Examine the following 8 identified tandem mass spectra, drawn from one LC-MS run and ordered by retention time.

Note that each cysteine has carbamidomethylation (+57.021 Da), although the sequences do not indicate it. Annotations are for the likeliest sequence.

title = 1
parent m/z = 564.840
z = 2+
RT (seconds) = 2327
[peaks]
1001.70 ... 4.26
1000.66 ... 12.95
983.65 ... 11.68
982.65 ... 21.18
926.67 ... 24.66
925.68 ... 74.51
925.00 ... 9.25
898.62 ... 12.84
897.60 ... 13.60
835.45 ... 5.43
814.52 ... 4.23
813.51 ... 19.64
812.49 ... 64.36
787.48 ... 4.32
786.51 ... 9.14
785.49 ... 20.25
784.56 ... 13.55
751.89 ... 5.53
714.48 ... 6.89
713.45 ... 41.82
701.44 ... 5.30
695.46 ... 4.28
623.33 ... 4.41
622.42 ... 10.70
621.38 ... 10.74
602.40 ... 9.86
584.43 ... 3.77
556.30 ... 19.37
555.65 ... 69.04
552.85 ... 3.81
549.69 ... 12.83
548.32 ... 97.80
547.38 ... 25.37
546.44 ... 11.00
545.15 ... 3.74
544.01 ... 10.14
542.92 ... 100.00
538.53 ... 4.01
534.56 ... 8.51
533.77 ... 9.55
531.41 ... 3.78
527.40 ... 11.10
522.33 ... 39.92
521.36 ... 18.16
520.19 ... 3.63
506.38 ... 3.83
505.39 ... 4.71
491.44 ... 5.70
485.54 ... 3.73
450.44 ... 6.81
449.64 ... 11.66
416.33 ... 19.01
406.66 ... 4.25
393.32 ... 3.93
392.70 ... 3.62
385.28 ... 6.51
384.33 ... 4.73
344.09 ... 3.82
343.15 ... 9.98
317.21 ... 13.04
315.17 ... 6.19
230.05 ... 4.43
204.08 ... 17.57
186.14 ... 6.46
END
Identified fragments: y2 = 204.08; y3 = 317.21; y4 = 416.33; y6 = 602.40; y7 = 701.44; y10++ = 521.36; b3 = 315.17; b5 = 527.40; b7 = 713.45; b8 = 812.49; b9 = 925.68; b10 = 982.65; y2-H2O = 186.14; b7-H2O = 695.46; a9 = 897.60; precursor-H2O++ = 555.65; b7 iso1 = 714.48; b8 iso1 = 813.51; b9 iso1 = 926.67; b10 iso1 = 983.65
Candidate: SARIVGEVIGK
Match confidence: confident
Modifications: none; Calculated mass: 1127.6663 Da; Species: Bacillus subtilis

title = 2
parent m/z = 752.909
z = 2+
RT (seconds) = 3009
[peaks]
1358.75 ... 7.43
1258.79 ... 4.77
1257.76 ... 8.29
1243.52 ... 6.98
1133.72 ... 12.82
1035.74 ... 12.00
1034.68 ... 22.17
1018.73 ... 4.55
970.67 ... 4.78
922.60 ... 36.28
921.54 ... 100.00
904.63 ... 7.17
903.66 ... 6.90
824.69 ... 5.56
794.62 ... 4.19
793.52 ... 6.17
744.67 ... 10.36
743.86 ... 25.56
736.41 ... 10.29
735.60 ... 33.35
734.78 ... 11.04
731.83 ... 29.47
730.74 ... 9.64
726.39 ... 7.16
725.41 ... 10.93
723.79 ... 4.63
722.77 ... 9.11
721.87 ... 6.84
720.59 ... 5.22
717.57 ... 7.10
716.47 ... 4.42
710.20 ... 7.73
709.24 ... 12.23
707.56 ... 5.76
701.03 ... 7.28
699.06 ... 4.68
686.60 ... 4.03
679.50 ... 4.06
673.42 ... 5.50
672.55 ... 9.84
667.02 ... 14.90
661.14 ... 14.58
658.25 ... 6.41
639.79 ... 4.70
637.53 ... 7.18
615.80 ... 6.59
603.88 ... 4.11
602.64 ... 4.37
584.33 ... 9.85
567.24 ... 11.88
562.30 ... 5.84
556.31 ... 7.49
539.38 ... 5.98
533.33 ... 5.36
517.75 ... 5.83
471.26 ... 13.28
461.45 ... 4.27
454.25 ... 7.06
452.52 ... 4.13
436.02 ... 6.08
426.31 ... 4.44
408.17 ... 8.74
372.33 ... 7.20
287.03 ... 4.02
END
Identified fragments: y5 = 562.30; y6 = 725.41; y8 = 921.54; y8++ = 461.45; y9 = 1034.68; y12++ = 661.14; y13++ = 717.57; b5 = 471.26; b6 = 584.33; b12 = 1257.76; b13 = 1358.75; b5-NH3 = 454.25; b6-NH3 = 567.24; a6 = 556.31; precursor-H2O++ = 743.86; y8 iso1 = 922.60; y9 iso1 = 1035.74; b12 iso1 = 1258.79
Candidate: ALNGDIPVYRSATK
Match confidence: confident
Modifications: none; Calculated mass: 1503.8045 Da; Species: Bacillus subtilis

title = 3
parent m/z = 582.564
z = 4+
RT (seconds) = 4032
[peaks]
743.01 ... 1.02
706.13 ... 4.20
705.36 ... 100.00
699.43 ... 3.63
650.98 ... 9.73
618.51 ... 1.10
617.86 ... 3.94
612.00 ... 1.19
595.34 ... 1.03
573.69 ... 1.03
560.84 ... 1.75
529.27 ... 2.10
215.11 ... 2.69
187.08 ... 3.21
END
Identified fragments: y16+++ = 617.86; y17+++ = 650.98; y18+++ = 705.36; b2 = 215.11; y6-H2O = 699.43; a2 = 187.08
Candidate: TLYVQRDQTPAHLSLSQELK
Match confidence: probable
Modifications: none; Calculated mass: 2326.2281 Da; Species: Bacillus subtilis

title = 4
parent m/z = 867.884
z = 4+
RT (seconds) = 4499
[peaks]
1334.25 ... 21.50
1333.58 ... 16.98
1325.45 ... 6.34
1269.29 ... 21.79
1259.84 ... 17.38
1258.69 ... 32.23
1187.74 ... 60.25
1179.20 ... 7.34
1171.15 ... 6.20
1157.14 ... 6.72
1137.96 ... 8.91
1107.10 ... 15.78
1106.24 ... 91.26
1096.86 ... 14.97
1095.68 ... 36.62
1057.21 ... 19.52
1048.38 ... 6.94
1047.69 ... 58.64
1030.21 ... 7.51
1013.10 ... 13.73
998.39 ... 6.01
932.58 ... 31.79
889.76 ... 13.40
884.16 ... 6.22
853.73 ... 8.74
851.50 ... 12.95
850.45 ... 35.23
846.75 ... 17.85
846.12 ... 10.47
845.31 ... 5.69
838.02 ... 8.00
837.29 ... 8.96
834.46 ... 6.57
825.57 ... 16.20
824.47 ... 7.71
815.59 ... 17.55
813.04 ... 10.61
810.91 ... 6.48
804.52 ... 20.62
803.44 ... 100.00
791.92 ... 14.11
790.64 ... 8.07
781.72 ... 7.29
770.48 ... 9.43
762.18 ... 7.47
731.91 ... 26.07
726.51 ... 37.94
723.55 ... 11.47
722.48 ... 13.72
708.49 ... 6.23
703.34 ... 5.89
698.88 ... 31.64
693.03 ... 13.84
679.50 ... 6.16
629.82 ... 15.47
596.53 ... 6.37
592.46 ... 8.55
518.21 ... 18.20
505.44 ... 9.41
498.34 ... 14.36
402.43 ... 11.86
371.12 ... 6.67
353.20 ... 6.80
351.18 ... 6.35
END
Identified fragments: y5 = 505.44; y6 = 592.46; y8 = 803.44; y8++ = 402.43; y9 = 932.58; y10 = 1095.68; y11 = 1258.69; y11++ = 629.82; y12++ = 679.50; b13++ = 813.04; b18++ = 1013.10; b20++ = 1106.24; b21++ = 1187.74; b22++ = 1269.29; b22+++ = 846.75; b23++ = 1333.58; b23+++ = 889.76; b19-H2O++ or a9 = 1047.69; y8 iso1 = 804.52; y10 iso1 = 1096.86; y11 iso1 = 1259.84
Candidate: VNNYQRDGQMRFDDNGGGSVYYEPNSFGGPK
Match confidence: probable
Modifications: none; Calculated mass: 3467.5225 Da; Species: Bacillus subtilis

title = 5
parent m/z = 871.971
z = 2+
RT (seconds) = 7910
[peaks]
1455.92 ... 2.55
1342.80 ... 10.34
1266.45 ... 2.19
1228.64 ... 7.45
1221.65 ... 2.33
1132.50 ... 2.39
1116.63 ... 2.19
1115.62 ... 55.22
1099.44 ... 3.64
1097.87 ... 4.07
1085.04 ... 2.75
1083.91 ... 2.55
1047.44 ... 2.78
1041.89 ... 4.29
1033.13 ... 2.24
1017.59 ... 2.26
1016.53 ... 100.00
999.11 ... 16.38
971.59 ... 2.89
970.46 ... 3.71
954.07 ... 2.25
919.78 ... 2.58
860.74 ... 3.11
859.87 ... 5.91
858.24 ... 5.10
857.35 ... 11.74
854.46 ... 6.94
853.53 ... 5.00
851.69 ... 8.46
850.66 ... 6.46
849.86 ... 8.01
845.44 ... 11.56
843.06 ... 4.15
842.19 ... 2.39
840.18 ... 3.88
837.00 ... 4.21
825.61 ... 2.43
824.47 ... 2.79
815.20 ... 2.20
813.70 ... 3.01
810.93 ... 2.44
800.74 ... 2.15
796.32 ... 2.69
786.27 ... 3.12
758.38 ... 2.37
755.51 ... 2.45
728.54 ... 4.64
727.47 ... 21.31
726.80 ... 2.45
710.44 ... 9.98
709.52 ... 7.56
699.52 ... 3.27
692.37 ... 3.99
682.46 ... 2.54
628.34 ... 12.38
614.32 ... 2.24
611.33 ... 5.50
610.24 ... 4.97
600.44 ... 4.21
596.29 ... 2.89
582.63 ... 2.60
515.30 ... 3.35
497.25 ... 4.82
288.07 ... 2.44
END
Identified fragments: y10 = 1016.53; y11 = 1115.62; y12 = 1228.64; y13 = 1342.80; y14 = 1455.92; b2 = 288.07; b4 = 515.30; b5 = 628.34; b6 = 727.47; b7 = 824.47; b4-H2O = 497.25; b5-NH3 = 611.33; b6-H2O = 709.52; b6-NH3 = 710.44; b11-NH3 = 1221.65; a5 = 600.44; a6 = 699.52; y10 iso1 = 1017.59; y11 iso1 = 1116.63
Candidate: TWINIVPDLDAASISK
Match confidence: probable
Modifications: none; Calculated mass: 1741.9251 Da; Species: Bacillus subtilis

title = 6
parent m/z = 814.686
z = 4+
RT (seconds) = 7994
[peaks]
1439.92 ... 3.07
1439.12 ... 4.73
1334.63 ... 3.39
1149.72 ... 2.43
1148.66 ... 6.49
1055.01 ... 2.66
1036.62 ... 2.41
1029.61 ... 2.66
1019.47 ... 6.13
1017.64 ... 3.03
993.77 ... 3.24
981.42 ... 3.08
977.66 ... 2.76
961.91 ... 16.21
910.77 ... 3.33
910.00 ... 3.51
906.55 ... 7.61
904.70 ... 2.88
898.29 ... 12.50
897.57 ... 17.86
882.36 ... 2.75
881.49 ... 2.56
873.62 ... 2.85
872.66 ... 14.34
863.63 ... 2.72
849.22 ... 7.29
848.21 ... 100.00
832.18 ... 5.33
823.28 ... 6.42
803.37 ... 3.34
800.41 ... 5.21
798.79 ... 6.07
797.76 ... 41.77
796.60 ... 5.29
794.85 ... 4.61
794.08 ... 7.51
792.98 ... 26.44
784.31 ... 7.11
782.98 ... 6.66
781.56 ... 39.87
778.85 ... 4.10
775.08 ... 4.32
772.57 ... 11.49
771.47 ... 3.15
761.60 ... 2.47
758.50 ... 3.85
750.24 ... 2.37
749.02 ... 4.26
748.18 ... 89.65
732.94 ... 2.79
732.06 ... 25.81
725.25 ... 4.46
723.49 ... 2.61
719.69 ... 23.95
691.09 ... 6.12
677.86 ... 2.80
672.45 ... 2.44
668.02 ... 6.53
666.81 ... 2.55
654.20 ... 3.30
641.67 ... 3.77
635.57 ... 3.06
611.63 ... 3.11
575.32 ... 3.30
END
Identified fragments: y15++ = 748.18; y16++ = 797.76; y17++ = 848.21; y18++ = 897.57; y19++ = 961.91; b9 = 906.55; b10 = 1019.47; b11 = 1148.66; b13 = 1334.63; b14++ = 732.06; b15++ = 781.56; b17++ = 881.49; b18++ = 910.00; b15-H2O++ = 772.57; b17-H2O++ = 872.66; y14++ or y7 = 719.69; b11 iso1 = 1149.72
Candidate: LGAGLDHLELEGEQVTVGGGYSVVRLATSLSK
Match confidence: probable
Modifications: none; Calculated mass: 3254.7147 Da; Species: Bacillus subtilis

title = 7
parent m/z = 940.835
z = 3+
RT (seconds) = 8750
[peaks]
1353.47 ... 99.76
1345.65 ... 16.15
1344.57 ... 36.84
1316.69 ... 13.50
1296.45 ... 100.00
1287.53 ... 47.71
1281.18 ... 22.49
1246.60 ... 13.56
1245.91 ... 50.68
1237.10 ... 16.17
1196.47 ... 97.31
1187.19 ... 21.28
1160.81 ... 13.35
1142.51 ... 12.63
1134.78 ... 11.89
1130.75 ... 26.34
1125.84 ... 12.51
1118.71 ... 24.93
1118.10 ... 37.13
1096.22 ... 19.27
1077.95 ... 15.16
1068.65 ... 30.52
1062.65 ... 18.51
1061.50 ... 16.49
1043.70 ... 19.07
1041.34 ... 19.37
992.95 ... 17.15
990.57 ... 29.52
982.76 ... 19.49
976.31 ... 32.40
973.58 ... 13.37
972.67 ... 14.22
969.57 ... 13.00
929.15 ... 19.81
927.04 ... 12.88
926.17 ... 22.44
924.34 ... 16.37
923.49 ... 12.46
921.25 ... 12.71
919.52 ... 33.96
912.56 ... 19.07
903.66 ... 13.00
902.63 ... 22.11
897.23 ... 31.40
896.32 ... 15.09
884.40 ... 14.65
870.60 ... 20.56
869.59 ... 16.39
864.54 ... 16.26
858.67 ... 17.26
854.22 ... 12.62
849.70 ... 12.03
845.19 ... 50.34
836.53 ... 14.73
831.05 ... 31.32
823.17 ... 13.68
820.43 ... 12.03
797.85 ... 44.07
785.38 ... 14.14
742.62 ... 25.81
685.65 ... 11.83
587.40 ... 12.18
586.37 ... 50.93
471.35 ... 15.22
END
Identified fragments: y5 = 586.37; y6 = 685.65; y7 = 742.62; y8 = 870.60; y9 = 969.57; y15++ = 831.05; b7 = 820.43; b9 = 990.57; b10 = 1061.50; b11 = 1160.81; b16++ = 845.19; b18++ = 976.31; b20++ = 1068.65; b21++ = 1118.10; b22++ = 1196.47; b24++ = 1296.45; b25++ = 1353.47; b10-H2O = 1043.70; b24-H2O++ = 1287.53; y18++ or b9-H2O = 972.67; y11 or b23++ = 1245.91; y5 iso1 = 587.40
Candidate: YTVNQTIGLAVDSVNIYVQGVRVTNP
Match confidence: confident
Modifications: none; Calculated mass: 2819.4818 Da; Species: Bacillus subtilis

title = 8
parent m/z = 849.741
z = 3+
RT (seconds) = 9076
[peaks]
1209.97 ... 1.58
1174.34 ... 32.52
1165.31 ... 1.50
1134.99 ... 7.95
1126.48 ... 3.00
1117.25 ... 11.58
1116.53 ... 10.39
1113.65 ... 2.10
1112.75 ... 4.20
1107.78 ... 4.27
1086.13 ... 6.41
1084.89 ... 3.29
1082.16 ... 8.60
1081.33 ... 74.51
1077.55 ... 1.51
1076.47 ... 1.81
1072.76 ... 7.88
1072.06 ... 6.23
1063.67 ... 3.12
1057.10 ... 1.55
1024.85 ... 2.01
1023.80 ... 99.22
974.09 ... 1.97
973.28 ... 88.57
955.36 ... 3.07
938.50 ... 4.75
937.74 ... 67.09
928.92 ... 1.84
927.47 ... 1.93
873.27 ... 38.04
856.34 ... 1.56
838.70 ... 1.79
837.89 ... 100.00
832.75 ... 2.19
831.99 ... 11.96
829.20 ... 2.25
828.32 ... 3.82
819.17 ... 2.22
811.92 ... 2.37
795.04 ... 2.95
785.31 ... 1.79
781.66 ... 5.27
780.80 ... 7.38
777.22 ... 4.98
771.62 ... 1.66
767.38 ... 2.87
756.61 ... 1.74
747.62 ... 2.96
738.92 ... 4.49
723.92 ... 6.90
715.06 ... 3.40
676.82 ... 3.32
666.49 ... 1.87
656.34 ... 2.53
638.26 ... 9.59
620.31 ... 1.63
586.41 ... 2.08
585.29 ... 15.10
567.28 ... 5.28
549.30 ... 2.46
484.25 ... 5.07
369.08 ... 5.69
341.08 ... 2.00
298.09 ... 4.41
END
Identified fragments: y12++ = 780.80; y13++ = 837.89; y14++ = 873.27; y15++ = 937.74; y16++ = 973.28; y17++ = 1023.80; y18++ = 1081.33; y19++ = 1116.53; y20++ = 1174.34; b3-H2O = 298.09; b4-H2O = 369.08; b5-H2O = 484.25; b6-H2O = 585.29; b7-H2O = 656.34; b6-H2O iso1 = 586.41
Candidate: EADADTAEAIDFLEFYARQMLK
Match confidence: probable
Modifications: none; Calculated mass: 2546.1999 Da; Species: Bacillus subtilis

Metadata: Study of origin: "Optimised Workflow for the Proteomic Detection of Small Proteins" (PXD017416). The sample analysed here came from Bacillus subtilis subsp. subtilis str. 168. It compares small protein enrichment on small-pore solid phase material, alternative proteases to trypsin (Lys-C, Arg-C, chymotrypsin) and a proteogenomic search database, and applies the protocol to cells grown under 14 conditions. The sample: strain: 168 trp+; material: cells; extract: Lys-C digest; method: LTQ Orbitrap Elite, CID. Enzyme used for proteolysis: trypsin. The experiment used CID for fragmentation. Fragment masses are of low resolution, good to about 0.5 m/z.